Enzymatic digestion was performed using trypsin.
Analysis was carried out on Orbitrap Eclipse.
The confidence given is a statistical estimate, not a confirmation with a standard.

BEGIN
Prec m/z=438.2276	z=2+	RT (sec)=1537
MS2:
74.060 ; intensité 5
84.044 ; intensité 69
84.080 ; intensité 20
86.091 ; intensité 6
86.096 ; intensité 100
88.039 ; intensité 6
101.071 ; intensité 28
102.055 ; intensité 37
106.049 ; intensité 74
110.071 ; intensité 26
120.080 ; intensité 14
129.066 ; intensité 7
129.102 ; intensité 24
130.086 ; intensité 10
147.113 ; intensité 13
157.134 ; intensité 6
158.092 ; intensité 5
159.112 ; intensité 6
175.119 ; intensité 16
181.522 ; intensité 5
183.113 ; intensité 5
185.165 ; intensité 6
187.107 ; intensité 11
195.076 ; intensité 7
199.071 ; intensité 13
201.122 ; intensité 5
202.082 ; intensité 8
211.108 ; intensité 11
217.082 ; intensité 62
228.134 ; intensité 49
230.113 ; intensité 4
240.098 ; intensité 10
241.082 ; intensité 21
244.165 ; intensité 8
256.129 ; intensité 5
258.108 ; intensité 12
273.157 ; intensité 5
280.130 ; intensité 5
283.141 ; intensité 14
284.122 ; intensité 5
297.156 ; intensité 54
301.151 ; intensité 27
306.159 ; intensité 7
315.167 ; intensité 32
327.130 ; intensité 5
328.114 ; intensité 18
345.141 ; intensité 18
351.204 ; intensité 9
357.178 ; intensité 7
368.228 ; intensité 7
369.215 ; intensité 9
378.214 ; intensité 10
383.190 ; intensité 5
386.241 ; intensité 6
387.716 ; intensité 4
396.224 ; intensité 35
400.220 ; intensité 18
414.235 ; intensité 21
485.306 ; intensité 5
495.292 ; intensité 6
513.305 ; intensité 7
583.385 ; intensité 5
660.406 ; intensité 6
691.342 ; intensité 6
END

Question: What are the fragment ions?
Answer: {"y1": 106.049, "b2": 228.134, "b3": 315.167, "b4": 414.235, "b5": 513.305, "y1-18": 88.039, "y2-18": 217.082, "y3-18": 345.141, "b2-17": 211.108, "b3-18": 297.156, "b4-18": 396.224, "b5-18": 495.292, "a4": 386.241, "a5": 485.306, "int(SV-28)": 159.112, "int(SV)": 187.107, "int(NS)": 202.082, "int(QE-28)": 230.113, "int(QE-18)": 240.098, "int(QE)": 258.108, "int(NSV-18)": 283.141, "int(NSV)": 301.151, "int(VQE)": 357.178, "int(NSVV)": 400.220, "Imm-E-18": 84.044, "Imm-L/I": 86.096, "Imm-Q": 101.071, "Imm-E": 102.055}

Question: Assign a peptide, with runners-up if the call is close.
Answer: INSVVQES (prob. 0.99)